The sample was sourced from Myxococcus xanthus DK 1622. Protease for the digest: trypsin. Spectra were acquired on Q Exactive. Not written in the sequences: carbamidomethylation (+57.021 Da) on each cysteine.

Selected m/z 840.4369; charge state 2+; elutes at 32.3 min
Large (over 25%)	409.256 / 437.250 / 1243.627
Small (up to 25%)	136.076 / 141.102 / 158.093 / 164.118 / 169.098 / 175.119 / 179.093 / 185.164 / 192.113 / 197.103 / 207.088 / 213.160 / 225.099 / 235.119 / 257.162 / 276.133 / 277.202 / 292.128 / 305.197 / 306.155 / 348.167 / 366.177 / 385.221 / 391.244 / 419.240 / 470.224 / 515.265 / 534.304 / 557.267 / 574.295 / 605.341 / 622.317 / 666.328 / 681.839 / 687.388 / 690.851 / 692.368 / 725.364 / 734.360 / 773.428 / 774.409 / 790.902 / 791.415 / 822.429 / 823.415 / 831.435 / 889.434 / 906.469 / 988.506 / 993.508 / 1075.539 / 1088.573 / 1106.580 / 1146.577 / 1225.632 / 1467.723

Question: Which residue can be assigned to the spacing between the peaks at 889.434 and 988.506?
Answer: gap=99.072; residue=valine (V); residue mass=99.068

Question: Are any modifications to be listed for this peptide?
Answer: None.

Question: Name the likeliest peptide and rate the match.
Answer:
* VLSHPASVDSIPSSAGR [0.99]

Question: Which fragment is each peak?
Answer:
- internal PA-CO, 141.102
- y1-NH3, 158.093
- internal PA, 169.098
- y1, 175.119
- a2, 185.164
- internal SH-CO, 197.103
- internal SH-H2O, 207.088
- b2, 213.160
- internal SH, 225.099
- internal HP, 235.119
- internal HPA, 306.155
- a4, 409.256
- b4-H2O, 419.240
- b4, 437.250
- internal PASVD, 470.224
- b5, 534.304
- y6-NH3, 557.267
- y6, 574.295
- b6, 605.341
- y13 2+, 622.317
- y14-H2O 2+, 681.839
- y14 2+, 690.851
- b7, 692.368
- y15-H2O 2+, 725.364
- y15 2+, 734.360
- b8-H2O, 773.428
- y8, 774.409
- y16 2+, 790.902
- parent-H2O 2+, 831.435
- y9, 889.434
- b9, 906.469
- y10, 988.506
- b10, 993.508
- y11, 1075.539
- b11-H2O, 1088.573
- b11, 1106.580
- y12, 1146.577
- y13, 1243.627
- y15, 1467.723

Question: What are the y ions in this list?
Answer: y1, y6, y8, y9, y10, y11, y12, y13, y14, y15 and y16.

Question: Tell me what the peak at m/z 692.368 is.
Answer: Peak at m/z 692.368, assigned b7: the first 7 residues (VLSHPAS), charge 1+.

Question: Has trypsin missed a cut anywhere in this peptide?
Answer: The peptide contains none.